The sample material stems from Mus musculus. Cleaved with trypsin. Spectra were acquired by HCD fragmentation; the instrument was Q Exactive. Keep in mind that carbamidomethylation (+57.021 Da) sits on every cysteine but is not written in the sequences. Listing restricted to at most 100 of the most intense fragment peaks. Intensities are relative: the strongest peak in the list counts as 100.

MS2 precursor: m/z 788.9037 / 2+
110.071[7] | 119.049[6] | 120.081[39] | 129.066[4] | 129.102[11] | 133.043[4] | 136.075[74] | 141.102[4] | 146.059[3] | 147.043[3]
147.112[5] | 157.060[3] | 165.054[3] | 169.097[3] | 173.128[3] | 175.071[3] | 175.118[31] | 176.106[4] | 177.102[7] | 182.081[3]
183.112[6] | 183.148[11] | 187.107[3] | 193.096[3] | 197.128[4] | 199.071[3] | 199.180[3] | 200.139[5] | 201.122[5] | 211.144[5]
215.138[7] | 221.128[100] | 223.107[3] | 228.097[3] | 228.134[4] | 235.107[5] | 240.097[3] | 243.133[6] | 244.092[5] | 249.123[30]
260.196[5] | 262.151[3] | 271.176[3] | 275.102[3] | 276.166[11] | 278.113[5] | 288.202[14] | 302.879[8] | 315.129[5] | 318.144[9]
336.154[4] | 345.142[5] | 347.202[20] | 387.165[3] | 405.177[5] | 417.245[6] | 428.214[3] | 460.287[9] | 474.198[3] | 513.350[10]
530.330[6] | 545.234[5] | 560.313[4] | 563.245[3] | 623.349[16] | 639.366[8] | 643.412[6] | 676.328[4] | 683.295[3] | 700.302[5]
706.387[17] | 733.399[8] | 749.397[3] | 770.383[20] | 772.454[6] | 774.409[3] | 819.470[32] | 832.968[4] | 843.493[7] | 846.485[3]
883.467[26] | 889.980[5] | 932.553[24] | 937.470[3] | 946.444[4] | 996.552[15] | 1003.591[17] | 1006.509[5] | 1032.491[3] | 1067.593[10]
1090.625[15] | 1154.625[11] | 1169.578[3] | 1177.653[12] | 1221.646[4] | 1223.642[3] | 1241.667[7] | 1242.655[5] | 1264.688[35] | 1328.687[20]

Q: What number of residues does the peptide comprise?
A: Residue count: 14.

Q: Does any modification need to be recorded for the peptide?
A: Yes. Modification list: oxidation on M9.

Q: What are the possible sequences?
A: TFSSSALLM[+15.9949]YLATR
Est. probability: 0.99
Close rivals: none close

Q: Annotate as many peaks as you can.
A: 120.08 (immonium F); 136.08 (immonium Y); 157.06 (internal SS-H2O); 175.07 (internal SS); 175.12 (y1); 221.13 (a2); 235.11 (internal FS); 249.12 (b2); 276.17 (y2); 318.14 (b3-H2O); 336.15 (b3); 347.20 (y3); 405.18 (b4-H2O); 460.29 (y4); 563.25 (b6-H2O); 623.35 (y5); 676.33 (b7-H2O); 706.39 (y6-CH4SO); 770.38 (y6); 819.47 (y7-CH4SO); 883.47 (y7); 932.55 (y8-CH4SO); 996.55 (y8); 1003.59 (y9-CH4SO); 1067.59 (y9); 1090.63 (y10-CH4SO); 1154.63 (y10); 1177.65 (y11-CH4SO); 1223.64 (y11-H2O); 1264.69 (y12-CH4SO); 1328.69 (y12)

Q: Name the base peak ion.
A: The signal at m/z 221.128 corresponds to a2, namely the first 2 residues (TF), charge 1+, minus CO.